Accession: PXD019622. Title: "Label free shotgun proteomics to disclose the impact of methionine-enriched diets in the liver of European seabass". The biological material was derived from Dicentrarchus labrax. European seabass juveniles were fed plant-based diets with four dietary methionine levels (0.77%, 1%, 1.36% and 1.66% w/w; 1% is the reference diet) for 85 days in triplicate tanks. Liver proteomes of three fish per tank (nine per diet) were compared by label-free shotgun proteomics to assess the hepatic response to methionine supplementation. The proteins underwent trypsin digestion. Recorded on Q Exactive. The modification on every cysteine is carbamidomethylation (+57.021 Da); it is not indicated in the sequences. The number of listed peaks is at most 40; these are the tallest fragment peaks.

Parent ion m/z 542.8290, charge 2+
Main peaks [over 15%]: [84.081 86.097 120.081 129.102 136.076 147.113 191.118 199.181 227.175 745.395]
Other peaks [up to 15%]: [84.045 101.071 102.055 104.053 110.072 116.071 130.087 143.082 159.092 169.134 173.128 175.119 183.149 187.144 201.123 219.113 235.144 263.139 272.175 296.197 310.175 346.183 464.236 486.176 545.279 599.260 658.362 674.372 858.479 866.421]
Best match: LLISLAQGNR, probability 99%
Modifications: none
Chemical formula: C47H85N15O14
Precursor error: +3.1 ppm
Matched intensity: 42%
Cleavages seen: 6 of 9
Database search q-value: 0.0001
From protein: Annexin (anxa11a, A0A8C4GN54)
Position in protein: 402-411
Order not fixed by the main ion series: A6-Q7, G8-N9
Marked peaks: 175.119 = y1+, 346.183 = y3+, 545.279 = y5+, 658.362 = y6+, 745.395 = y7+, 858.479 = y8+, 227.175 = b2+, 199.181 = a2+, 84.045 = immonium Q-NH3, 86.097 = immonium L/I, 101.071 = immonium Q